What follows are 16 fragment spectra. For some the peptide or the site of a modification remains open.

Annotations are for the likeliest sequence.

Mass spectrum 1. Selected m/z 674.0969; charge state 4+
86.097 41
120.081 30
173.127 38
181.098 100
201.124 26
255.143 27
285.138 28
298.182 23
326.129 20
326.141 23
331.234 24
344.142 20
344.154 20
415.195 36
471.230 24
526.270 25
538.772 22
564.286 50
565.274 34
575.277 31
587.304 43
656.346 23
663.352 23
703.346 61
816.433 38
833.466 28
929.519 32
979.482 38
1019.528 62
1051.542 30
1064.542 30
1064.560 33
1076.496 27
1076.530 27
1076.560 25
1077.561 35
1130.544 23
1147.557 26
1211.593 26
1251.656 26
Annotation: y5 at 575.277; y6 +Q at 703.346; y7 +L at 816.433; y8 +Y at 979.482; y9 +P at 1076.530; y9 2+ at 538.772; y10 2+ +P at 587.304; y19 2+ at 1019.528; b3 +SPL at 298.182; b11 2+ at 526.270; b13 +VT at 1251.656; b24 2+ at 1211.593; y2-NH3 at 255.143; b21-NH3 2+ at 1051.542; imm. L/I at 86.097
Candidate: SPLLSASHSGNVTPTAPPYLQESSPR, 90%
Modifications: none; Formula: C117H185N33O40; Source protein: Type 2 phosphatidylinositol 4,5-bisphosphate 4-phosphatase (PIP4P2, Q8N4L2); Position in protein: 10-35; Order taken from the database: S1-L3, L4-S7, H8-N11, V12-T13, P14-A16, E22-S24, P25-R26

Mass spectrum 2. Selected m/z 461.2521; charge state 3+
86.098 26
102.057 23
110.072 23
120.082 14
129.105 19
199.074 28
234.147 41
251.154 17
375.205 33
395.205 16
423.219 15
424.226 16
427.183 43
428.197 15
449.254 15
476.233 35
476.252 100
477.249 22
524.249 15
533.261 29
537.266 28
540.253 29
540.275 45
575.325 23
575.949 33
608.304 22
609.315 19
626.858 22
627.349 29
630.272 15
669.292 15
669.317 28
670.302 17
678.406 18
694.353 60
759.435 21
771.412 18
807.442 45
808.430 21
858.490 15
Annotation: y4 at 375.205; y5 +T at 476.252; y6 +V at 575.325; y8 +AL at 759.435; y9 +V at 858.490; y13 2+ at 626.858; b5 at 524.249; b7 +VA at 694.353; b8 +L at 807.442; y1-H2O at 129.105; b2-H2O at 199.074; b13-H2O 2+ at 609.315; a1 at 102.057; internal IH at 251.154; internal SGIH at 395.205; imm. L/I at 86.098; imm. H at 110.072
Candidate: [Acetyl]-SSGIHVALVTGGNK, 99%
Modifications: acetylation on the N-terminus; Formula: C59H100N18O20; Source protein: Carbonyl reductase [NADPH] 1 (CBR1, P16152); Position in protein: 2-15; Order taken from the database: S2-H5, G11-K14

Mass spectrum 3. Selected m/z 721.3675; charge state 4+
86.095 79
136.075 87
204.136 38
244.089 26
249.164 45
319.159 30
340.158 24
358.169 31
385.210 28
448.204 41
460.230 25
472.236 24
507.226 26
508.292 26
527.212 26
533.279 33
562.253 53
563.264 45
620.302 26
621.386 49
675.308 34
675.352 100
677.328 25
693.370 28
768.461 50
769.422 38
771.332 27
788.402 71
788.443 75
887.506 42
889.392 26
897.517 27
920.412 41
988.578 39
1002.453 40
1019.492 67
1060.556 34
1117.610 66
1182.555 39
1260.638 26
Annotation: y2 +GK at 204.136; y3 +D at 319.159; y4 +E at 448.204; y5 +N at 562.253; y7 +LL at 788.402; y8 +V at 887.506; b5 at 620.302; b8 +NEG at 920.412; b9 +V at 1019.492; b10 +Y at 1182.555; b9-NH3 at 1002.453; a2 at 249.164; internal YIQQ at 533.279; imm. L/I at 86.095; imm. Y at 136.075
Candidate: YLDDLNEGVYIQQTLETVLLNEDGK, 90%
Modifications: none; Formula: C127H200N30O46; Source protein: WASH complex subunit 5 (WASHC5, Q12768); Position in protein: 112-136; Order taken from the database: Y1-L5, N6-G8, I11-T17, G24-K25

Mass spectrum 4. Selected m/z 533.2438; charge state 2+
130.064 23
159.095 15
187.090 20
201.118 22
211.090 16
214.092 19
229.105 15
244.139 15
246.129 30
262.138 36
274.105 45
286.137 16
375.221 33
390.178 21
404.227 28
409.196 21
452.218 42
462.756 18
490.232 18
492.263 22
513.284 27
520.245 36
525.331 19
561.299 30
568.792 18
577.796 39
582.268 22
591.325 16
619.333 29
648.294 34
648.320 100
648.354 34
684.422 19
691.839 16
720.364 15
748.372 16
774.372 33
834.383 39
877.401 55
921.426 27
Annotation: y2 +DK at 262.138; y3 +L at 375.221; y6 +SAD at 648.320; y7 +W at 834.383; y8 +S at 921.426; y7-NH3 2+ at 409.196; y8-H2O 2+ at 452.218
Candidate: GSSWSADLDK, 99%
Modifications: none; Formula: C45H68N12O18; Source protein: Tumor necrosis factor receptor superfamily member 12A (TNFRSF12A, Q9NP84); Position in protein: 39-48; Order taken from the database: G1-S2, S5-D7, D9-K10

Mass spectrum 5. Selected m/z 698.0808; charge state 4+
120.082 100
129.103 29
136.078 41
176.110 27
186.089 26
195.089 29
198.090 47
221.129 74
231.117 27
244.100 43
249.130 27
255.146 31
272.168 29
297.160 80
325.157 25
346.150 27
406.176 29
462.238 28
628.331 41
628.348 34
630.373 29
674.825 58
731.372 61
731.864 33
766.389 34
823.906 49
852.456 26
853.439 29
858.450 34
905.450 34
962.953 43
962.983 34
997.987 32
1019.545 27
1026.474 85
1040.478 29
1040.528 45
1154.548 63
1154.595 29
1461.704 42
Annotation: y2 +PR at 272.168; y5 +EIN at 628.348; y9 at 1040.528; y10 +N at 1154.548; y12 2+ +GH at 674.825; y13 +L at 1461.704; y13 2+ at 731.372; y15 2+ +GQ at 823.906; y16 2+ +Y at 905.450; y19 2+ +AGG at 997.987; y20 2+ +G at 1026.474; y2-NH3 at 255.146; b4-H2O at 325.157; internal GQ at 186.089; internal GH at 195.089; internal GYGQ at 406.176; internal YGQL at 462.238; imm. F at 120.082; imm. Y at 136.078
Candidate: EGGVFTFGAGGYGQLGHNSTSHEINPR, 90%
Modifications: none; Formula: C121H177N37O40; Source protein: Probable E3 ubiquitin-protein ligase HERC4 (HERC4, Q5GLZ8); Position in protein: 260-286; Order taken from the database: E1-F7, A9-G11, G13-Q14, G16-H17, S19-H22, E23-N25, P26-R27

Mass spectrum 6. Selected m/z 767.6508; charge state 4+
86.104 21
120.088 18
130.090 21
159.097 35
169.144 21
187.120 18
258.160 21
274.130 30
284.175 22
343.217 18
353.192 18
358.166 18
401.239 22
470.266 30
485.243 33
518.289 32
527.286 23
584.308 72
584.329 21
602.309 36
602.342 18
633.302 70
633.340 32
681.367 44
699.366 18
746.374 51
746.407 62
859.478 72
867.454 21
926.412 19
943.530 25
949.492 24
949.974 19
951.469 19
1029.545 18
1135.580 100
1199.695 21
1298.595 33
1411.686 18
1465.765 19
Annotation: y4 at 518.289; y5 +D at 633.302; y6 +L at 746.407; y7 +L at 859.478; y11 at 1199.695; y13 +HE at 1465.765; y17 2+ at 949.492; y20 2+ +SWV at 1135.580; b4 at 401.239; b6 +SN at 602.309; b7 +P at 699.366; b5-H2O at 470.266; b6-H2O at 584.308; b7-H2O at 681.367; b9-H2O at 867.454
Candidate: VSLTSNPVSWVNNFGHEGLGLLLDELEK, 90%
Modifications: none; Formula: C138H215N35O44; Source protein: Protein diaphanous homolog 2 (DIAPH2, O60879); Position in protein: 188-215; Order taken from the database: V1-T4, S5-N6, S9-V11, N12-G15, H16-E17, G18-L21, E25-K28

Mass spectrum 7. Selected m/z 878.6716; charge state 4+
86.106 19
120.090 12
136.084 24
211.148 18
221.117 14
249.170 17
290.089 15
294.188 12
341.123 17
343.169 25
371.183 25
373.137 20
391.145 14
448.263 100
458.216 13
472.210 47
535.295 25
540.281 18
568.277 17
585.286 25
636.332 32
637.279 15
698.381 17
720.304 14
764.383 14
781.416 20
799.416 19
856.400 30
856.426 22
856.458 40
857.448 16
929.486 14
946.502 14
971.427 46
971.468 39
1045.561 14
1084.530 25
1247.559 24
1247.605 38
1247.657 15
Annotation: y2 +FK at 294.188; y4 +PG at 448.263; y5 +S at 535.295; y6 +T at 636.332; y8 +GY at 856.426; y9 +D at 971.468; y10 +L at 1084.530; y11 +Y at 1247.605; b4 at 472.210; b5 +L at 585.286; b6 +I at 698.381; b7 +T at 799.416; b8 +F at 946.502; b9 +V at 1045.561; b5-NH3 at 568.277; b7-H2O at 781.416; b8-NH3 at 929.486
Candidate: IEDNLITFVC[Carbamidomethyl]ETATSSC[Carbamidomethyl]PLIYLDGYTSPGFK, 90%
Modifications: carbamidomethylation on C10 and carbamidomethylation on C17; Formula: C157H239N35O52S2; Source protein: Collagen alpha-1(XII) chain (COL12A1, Q99715); Position in protein: 2492-2522; Order taken from the database: I1-N4, C10-I20, G24-Y25, P28-G29, F30-K31

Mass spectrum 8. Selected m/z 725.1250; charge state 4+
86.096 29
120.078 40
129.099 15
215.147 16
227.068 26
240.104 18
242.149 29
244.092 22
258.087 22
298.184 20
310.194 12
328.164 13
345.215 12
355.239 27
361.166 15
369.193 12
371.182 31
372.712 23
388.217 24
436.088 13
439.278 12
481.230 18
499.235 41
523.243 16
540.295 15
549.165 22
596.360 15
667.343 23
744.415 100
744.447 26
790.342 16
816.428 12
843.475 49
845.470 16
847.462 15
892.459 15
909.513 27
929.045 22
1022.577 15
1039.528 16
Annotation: y6 at 744.415; y6 2+ at 372.712; y7 +V at 843.475; b2 +DQ at 244.092; b2-NH3 at 227.068; b5-H2O at 523.243; internal PC[Carbamidomethyl]LQ at 499.235; imm. L/I at 86.096
Candidate: DQPSILEQQILQLC[Carbamidomethyl]C[Carbamidomethyl]DIVPC[Carbamidomethyl]LQVK, 60%; else something else, 40%

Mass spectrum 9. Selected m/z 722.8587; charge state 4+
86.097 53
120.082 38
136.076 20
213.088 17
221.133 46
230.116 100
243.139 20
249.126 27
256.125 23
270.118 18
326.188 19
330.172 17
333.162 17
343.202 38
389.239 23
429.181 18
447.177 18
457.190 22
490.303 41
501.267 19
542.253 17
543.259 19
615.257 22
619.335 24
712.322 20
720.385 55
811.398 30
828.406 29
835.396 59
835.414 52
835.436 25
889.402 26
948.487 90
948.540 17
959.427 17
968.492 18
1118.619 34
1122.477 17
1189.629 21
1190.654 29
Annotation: y3 +LEK at 389.239; y5 +ET at 619.335; y6 +T at 720.385; y7 +D at 835.396; y8 +L at 948.487; y11 +AGI at 1189.629; b2 +TQ at 230.116; b3 +L at 343.202; b5 +AS at 501.267; b8 +WSD at 889.402; y16-NH3 2+ at 828.406; b2-NH3 at 213.088; internal PTEE at 457.190; imm. L/I at 86.097
Candidate: TQLASWSDPTEETGPVAGILDTETLEK, 90%
Modifications: none; Formula: C125H198N30O48; Source protein: Plectin (PLEC, Q15149); Position in protein: 4402-4428; Order taken from the database: T1-Q2, A4-S5, W6-D8, P9-V16, A17-I19, E23-T24, L25-K27

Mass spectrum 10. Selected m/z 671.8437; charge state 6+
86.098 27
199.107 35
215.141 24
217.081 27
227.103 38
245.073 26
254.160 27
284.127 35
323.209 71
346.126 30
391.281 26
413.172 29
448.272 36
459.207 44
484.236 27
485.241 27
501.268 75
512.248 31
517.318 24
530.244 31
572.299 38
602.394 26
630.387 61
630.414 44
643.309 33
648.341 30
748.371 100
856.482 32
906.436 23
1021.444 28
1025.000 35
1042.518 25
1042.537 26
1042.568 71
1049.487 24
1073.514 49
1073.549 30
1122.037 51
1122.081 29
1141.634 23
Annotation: y4 at 501.268; y5 +F at 648.341; y7 +EE at 906.436; y8 +D at 1021.444; y17 2+ at 1025.000; y18 2+ +P at 1073.514; y19 2+ +P at 1122.037; y19 3+ at 748.371; b2 +LT at 215.141; b4 +DE at 459.207; b5 +L at 572.299; y4-NH3 at 484.236; b11-H2O at 1141.634; internal PEG at 284.127; internal PPK at 323.209; internal TDE at 346.126; imm. L/I at 86.098
Candidate: LTDELAPPKPPLPEGEVPPPRPPPPEEKDEEFPEQK, 90%
Modifications: none; Formula: C183H281N43O59; Source protein: Vinculin (VCL, P18206); Position in protein: 854-889; Order taken from the database: L1-T2, D3-E4, A6-V17, P20-K28, P33-K36

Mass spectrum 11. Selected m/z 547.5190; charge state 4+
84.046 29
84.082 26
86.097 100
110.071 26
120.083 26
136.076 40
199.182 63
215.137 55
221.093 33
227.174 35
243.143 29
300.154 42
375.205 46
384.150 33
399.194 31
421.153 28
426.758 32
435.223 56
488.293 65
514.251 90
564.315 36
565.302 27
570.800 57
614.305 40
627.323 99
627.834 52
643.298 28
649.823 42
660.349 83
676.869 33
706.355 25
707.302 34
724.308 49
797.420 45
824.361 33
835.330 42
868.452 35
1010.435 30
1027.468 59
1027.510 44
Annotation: y4 at 375.205; y8 2+ at 399.194; y10 +TE at 1027.468; y10 2+ at 514.251; y12 2+ +LI at 627.323; y13 2+ +V at 676.869; b3 +IEG at 300.154; b6 +YED at 707.302; y7-NH3 at 643.298; y10-NH3 at 1010.435; a2 at 215.137; internal LI-CO at 199.182; internal GY at 221.093; internal LI at 227.174; imm. E-H2O at 84.046; imm. K-NH3 at 84.082; imm. L/I at 86.097; imm. H at 110.071; imm. Y at 136.076
Candidate: IEGYEDQVLITEHGDLGNGK, 90%
Modifications: none; Formula: C94H147N25O35; Source protein: F-actin-capping protein subunit alpha-2 (CAPZA2, P47755); Position in protein: 67-86; Order taken from the database: I1-G3, Y4-D6, T11-E12, H13-L16, G17-K20

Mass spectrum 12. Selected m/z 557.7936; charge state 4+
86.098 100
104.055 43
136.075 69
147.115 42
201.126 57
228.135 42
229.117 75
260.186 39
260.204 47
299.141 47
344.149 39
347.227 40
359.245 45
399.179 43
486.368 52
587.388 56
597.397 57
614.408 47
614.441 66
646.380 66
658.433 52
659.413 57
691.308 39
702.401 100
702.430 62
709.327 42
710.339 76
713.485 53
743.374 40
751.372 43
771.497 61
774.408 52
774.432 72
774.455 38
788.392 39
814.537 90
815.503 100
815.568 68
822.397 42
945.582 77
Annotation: y1 +K at 147.115; y4 +ILL at 486.368; y6 +VQ at 713.485; y7 +T at 814.537; y8 +M at 945.582; b7 at 709.327; b8 +L at 822.397; y5-NH3 at 597.397; b7-H2O at 691.308; imm. L/I at 86.098; imm. M at 104.055
Candidate: ALHQGDSLEC[Carbamidomethyl]TAMTVQILLK, 90%
Modifications: carbamidomethylation on C10; Formula: C95H162N26O31S2; Source protein: Coatomer subunit epsilon (COPE, O14579); Position in protein: 139-158; Order taken from the database: A1-S7, E9-A12, V15-Q16

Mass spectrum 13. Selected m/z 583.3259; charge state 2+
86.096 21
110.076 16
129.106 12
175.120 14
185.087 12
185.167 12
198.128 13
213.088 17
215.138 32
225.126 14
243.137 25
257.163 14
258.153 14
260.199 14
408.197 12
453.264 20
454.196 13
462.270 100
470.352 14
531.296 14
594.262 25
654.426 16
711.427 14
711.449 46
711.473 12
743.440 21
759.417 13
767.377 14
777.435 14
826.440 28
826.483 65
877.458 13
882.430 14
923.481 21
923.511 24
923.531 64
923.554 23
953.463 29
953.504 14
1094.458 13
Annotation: y2 +LK at 260.199; y6 at 654.426; y7 +G at 711.449; y8 +D at 826.483; y9 +P at 923.531; y9 2+ at 462.270; b2 +EL at 243.137; y9-H2O 2+ at 453.264; b2-H2O at 225.126; a2 at 215.138; internal PD at 213.088; internal PDGPS at 454.196; imm. L/I at 86.096
Candidate: ELPDGPSPLLK, 99%
Modifications: none; Formula: C53H88N12O17; Source protein: Cdc42 effector protein 2 (CDC42EP2, O14613); Position in protein: 95-105; Order taken from the database: E1-L2, P6-L9, L10-K11

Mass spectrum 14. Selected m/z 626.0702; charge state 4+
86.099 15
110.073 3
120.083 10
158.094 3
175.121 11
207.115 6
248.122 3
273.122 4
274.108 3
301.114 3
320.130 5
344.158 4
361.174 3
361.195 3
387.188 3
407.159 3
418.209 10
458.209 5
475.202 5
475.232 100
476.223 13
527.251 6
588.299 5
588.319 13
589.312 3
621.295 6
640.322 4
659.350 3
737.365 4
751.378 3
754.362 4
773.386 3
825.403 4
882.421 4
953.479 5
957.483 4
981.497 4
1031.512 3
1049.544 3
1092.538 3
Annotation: y1 +R at 175.121; y4 +GAD at 418.209; y5 +G at 475.232; y6 +L at 588.319; y7 +A at 659.350; b6 at 621.295; b18 2+ at 957.483; y1-NH3 at 158.094; y2-NH3 at 273.122; y3-NH3 at 344.158; y5-NH3 at 458.209; y11-NH3 at 1031.512; internal GDT at 274.108; internal FGD at 320.130; internal SFGD at 407.159; imm. L/I at 86.099; imm. H at 110.073; imm. F at 120.083
Candidate: LSFGDTLQVQNIHGAFNALGGADR, 90%
Modifications: none; Formula: C109H169N33O35; Source protein: Endoplasmic reticulum-Golgi intermediate compartment protein 1 (ERGIC1, Q969X5); Position in protein: 153-176; Order taken from the database: L1-T6, L7-N17, G21-D23

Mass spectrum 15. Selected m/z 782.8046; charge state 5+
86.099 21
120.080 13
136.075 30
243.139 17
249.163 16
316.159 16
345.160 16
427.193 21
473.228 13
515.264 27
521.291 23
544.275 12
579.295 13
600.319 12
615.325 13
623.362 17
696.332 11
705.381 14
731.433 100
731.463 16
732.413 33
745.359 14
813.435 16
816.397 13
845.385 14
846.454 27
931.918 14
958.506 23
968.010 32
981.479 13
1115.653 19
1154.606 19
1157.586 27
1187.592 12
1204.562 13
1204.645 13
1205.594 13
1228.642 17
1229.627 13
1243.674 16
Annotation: y4 at 521.291; y6 +PI at 731.433; y7 +D at 846.454; y11 at 1243.674; y18 2+ at 968.010; b3 +ALC[Carbamidomethyl] at 345.160; b5 +GL at 515.264; b7 +TE at 745.359; b8 +A at 816.397; b12 at 1157.586; internal PNSQ at 427.193; imm. L/I at 86.099; imm. F at 120.080; imm. Y at 136.075
Candidate: ALC[Carbamidomethyl]GLTEAAAQAAYLVGISDPNSQAGHQGLVDPIQFAR, 60%; else something else, 40%

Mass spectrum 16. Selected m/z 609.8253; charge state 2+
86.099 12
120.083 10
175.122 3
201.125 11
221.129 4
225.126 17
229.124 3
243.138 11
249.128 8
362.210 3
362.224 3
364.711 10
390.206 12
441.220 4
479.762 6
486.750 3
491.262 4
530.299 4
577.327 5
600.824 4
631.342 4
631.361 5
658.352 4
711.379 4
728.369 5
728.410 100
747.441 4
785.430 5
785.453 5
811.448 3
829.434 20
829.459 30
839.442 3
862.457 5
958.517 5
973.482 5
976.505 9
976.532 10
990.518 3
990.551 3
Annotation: y1 +R at 175.122; y5 at 631.361; y6 +P at 728.410; y6 2+ at 364.711; y7 +T at 829.459; y8 +F at 976.532; b2 +[Acetyl]-SI at 243.138; b3 +F at 390.206; b4 +T at 491.262; y6-NH3 at 711.379; y7-H2O at 811.448; y8-H2O at 958.517; y8-H2O 2+ at 479.762; b2-H2O at 225.126; a3 at 362.210; parent-H2O 2+ at 600.824; internal FT-CO at 221.129; internal FT at 249.128; imm. L/I at 86.099; imm. F at 120.083
Candidate: [Acetyl]-SIFTPTNQIR, 99%
Modifications: acetylation on the N-terminus; Formula: C54H87N15O17; Source protein: Ribosome maturation protein SBDS (SBDS, Q9Y3A5); Position in protein: 2-11; Order taken from the database: S1-I2, T6-I9

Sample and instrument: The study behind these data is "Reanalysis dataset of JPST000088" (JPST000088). The sample comes from Homo sapiens. The protein sample was treated with trypsin for digestion. The instrument was TripleTOF 5600.